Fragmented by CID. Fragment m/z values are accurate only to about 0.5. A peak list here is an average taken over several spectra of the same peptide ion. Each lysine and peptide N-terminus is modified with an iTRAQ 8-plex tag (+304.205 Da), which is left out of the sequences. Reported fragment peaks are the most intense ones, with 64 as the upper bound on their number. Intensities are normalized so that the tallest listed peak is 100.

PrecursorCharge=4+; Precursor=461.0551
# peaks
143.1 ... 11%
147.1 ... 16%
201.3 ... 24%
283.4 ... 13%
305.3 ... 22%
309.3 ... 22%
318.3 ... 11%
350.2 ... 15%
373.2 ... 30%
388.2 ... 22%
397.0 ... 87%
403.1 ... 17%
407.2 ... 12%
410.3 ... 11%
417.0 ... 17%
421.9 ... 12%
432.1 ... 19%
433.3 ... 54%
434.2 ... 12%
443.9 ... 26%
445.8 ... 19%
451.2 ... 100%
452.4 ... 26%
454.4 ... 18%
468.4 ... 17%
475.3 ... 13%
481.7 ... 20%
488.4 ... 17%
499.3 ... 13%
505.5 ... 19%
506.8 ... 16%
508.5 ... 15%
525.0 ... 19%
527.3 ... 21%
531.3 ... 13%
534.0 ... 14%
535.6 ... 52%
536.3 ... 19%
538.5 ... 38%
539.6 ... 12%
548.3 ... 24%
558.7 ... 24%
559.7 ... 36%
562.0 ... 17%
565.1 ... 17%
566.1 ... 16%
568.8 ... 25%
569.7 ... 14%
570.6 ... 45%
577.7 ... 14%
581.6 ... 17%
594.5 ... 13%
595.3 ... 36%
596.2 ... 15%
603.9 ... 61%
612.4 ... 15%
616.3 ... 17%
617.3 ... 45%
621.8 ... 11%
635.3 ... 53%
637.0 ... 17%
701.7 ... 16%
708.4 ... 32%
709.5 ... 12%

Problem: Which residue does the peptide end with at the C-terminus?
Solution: Lysine (K).

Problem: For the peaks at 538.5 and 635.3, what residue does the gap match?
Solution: The gap equals 96.8 and corresponds to proline (P), which has a residue mass of 97.1.

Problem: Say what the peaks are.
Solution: 451.2 y1 +K, 538.5 y2 +S, 635.3 y3 +P, 397.0 y5++ +SA, 468.4 b3++ +KVV, 525.0 b4++ +I, 603.9 b6++ +SA, 433.3 y1-H2O, 434.2 y1-H2O M+1, 452.4 y1 M+1, 539.6 y2 M+1

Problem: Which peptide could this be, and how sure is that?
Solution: KVVISAPSK, probability 99%

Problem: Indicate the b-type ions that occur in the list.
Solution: b3, b4 and b6.

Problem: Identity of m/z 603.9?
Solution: The identity of the m/z 603.9 peak is b6++: the first 6 residues (KVVISA), charge 2+.

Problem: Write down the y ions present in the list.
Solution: y1, y2, y3 and y5.

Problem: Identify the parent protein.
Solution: Glyceraldehyde-3-phosphate dehydrogenase GAPC2, cytosolic (GAPC2, Q9FX54), residues 122 to 130; the same sequence is also encoded elsewhere (other genes: 1).